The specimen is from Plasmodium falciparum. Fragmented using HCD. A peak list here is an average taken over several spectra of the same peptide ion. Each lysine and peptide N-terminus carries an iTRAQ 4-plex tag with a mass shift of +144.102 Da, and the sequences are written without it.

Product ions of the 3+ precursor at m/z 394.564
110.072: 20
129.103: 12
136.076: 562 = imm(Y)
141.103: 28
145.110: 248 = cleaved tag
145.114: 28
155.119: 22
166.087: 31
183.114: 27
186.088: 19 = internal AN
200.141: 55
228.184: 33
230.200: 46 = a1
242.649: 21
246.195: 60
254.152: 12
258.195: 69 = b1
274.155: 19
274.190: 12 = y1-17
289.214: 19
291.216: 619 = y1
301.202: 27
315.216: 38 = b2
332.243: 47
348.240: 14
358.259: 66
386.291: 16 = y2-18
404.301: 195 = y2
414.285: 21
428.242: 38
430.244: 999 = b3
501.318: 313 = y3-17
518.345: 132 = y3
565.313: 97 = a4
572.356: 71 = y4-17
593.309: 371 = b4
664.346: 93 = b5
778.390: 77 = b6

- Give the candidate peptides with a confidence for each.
  LGDYANLK, near certain, 99%

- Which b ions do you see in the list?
  b1, b2, b3, b4, b5 and b6.

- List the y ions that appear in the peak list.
  y1, y2 and y3.